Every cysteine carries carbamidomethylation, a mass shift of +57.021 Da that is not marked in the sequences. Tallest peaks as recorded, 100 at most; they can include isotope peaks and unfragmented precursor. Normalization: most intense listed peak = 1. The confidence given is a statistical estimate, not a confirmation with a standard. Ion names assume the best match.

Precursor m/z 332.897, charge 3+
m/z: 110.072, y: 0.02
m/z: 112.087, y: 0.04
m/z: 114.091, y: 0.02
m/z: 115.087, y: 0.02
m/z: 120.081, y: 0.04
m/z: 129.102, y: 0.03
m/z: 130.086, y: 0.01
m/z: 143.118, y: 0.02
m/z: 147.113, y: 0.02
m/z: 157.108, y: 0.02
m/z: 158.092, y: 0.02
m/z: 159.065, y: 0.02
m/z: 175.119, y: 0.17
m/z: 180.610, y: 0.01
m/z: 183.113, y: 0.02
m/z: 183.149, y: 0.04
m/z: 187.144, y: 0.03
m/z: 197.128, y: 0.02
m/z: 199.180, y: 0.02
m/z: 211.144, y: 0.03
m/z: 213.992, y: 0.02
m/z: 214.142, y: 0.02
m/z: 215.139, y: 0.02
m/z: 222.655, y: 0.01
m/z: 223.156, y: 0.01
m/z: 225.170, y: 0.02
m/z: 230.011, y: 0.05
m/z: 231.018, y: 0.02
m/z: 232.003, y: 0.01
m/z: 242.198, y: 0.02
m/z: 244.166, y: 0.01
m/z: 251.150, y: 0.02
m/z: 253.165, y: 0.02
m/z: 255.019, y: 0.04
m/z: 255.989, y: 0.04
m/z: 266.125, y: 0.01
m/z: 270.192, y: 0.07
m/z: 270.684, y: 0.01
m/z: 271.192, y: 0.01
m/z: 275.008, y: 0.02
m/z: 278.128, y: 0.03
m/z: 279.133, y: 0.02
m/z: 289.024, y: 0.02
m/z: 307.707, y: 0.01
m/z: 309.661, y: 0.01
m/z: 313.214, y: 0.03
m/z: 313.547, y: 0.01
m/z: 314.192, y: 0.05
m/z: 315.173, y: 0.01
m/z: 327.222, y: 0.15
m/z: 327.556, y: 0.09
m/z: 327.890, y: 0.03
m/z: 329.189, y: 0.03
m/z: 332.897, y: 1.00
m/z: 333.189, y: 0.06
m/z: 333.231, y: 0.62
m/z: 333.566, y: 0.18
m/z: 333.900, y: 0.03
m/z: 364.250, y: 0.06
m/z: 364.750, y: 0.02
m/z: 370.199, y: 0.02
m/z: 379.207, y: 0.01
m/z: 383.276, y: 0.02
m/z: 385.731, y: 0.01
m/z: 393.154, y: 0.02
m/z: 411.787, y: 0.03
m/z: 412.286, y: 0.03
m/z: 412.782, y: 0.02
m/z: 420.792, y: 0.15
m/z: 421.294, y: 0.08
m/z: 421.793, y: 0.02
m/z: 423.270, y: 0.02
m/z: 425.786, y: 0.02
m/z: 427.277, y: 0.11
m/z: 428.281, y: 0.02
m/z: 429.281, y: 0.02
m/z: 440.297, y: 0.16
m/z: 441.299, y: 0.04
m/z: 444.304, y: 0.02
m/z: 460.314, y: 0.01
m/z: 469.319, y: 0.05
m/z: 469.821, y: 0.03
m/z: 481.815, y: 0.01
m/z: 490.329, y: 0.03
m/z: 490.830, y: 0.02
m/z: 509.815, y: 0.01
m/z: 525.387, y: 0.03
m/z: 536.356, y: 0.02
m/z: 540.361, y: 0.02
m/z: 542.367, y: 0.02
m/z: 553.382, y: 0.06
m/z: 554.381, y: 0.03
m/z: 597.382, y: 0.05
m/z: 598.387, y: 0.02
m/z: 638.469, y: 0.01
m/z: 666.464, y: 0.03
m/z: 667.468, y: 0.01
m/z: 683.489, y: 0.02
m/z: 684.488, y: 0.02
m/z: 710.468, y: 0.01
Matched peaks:
mz,ion
175.119,y1 +R
444.304,y3 +LR
222.655,y3^2+
307.707,y5^2+ +GL
364.250,y6^2+ +L
420.792,y7^2+ +L
270.192,b2 +RL
383.276,b3 +L
440.297,b4 +G
553.382,b5 +L
666.464,b6 +L
411.787,b7^2+ +R
157.108,y1-H2O
158.092,y1-NH3
314.192,y2-NH3
427.277,y3-NH3
214.142,y3-NH3^2+
540.361,y4-NH3
270.684,y4-NH3^2+
597.382,y5-NH3
710.468,y6-NH3
253.165,b2-NH3
423.270,b4-NH3
536.356,b5-NH3
242.198,a2
525.387,a5
638.469,a6
327.222,precursor-NH3^3+
332.897,precursor^3+
112.087,immonium R-NH3
271.192,b2 M+1
327.556,precursor-NH3^3+ M+1
327.890,precursor-NH3^3+ M+2
333.231,precursor^3+ M+1
333.566,precursor^3+ M+2
333.900,precursor^3+ M+3
364.750,y6^2+ M+1
412.286,b7^2+ M+1
421.294,y7^2+ M+1
421.793,y7^2+ M+2
428.281,y3-NH3 M+1
441.299,b4 M+1
554.381,b5 M+1
598.387,y5-NH3 M+1
667.468,b6 M+1
ID: RLLGLLRR
Probability correct: 99%
Modified residues: none
Chemical formula: C44H85N17O9
Share of listed intensity explained: 74%
Bond coverage: 7 of 7
From protein: Prolyl 4-hydroxylase subunit alpha-3 (P4HA3, Q7Z4N8)
Species: Homo sapiens
Measured neutral mass: 995.669 Da

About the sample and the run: Species of origin: Homo sapiens. The peptides result from digestion with trypsin. Dissociation method: HCD.